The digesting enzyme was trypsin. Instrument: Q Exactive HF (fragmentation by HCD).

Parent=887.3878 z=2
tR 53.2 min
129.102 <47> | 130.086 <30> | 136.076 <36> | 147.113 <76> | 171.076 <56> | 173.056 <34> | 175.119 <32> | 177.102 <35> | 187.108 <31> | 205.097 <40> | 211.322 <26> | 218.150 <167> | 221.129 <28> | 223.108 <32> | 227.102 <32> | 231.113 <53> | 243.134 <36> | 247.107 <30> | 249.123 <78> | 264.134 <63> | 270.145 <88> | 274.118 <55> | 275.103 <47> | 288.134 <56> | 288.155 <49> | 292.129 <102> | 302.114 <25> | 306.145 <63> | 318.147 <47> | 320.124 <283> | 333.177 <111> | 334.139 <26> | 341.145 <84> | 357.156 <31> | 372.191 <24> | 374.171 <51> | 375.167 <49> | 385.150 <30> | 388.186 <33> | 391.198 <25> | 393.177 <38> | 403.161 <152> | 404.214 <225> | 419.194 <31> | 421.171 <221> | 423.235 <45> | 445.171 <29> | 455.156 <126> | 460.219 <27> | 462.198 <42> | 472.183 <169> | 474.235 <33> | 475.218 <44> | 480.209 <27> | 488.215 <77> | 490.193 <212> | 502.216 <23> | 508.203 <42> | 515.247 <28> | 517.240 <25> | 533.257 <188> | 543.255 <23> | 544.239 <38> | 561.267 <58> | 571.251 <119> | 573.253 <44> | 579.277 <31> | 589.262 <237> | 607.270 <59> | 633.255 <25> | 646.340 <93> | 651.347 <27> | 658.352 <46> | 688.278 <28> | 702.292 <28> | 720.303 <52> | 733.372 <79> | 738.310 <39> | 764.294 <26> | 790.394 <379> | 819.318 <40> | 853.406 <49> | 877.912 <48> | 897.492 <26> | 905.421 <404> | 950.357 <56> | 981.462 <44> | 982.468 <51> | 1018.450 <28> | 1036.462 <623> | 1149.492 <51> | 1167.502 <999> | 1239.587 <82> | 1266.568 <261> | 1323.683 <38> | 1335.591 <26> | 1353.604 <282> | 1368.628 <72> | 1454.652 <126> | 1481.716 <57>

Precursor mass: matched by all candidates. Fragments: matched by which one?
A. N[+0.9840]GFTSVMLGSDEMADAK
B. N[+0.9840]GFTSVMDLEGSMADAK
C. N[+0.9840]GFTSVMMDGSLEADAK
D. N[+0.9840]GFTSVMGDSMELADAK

N[+0.9840]GFTSVMMDGSLEADAK, choice C. The number of matched b and y ions is 16 for A, 15 for B, 20 for C and 16 for D.

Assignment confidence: 99%
Peaks accounted for: y1-H2O = 129.102, y1-NH3 = 130.086, y1 = 147.113, b2 = 173.056, int. GF-CO = 177.102, int. SV = 187.108, int. GF = 205.097, y2 = 218.150, int. FT-CO = 221.129, int. FT-H2O = 231.113, int. LE = 243.134, int. FT = 249.123, int. TSV-H2O = 270.145, int. GFT-H2O = 288.134, int. TSV = 288.155, a3 = 292.129, b3-H2O = 302.114, int. GFT = 306.145, int. SVM = 318.147, b3 = 320.124, y3 = 333.177, a4 = 393.177, b4-H2O = 403.161, y4 = 404.214, int. TSVM = 419.194, b4 = 421.171, a5 = 480.209, b5-H2O = 490.193, b5 = 508.203, y5-H2O = 515.247, y5 = 533.257, a6 = 579.277, b6-H2O = 589.262, b6 = 607.270, y6 = 646.340, b7-H2O = 720.303, y7 = 733.372, b7 = 738.310, y8 = 790.394, y9 = 905.421, y10-H2O = 1018.450, y10 = 1036.462, y11-H2O = 1149.492, y11 = 1167.502, y12 = 1266.568, y13-H2O = 1335.591, y13 = 1353.604, y14 = 1454.652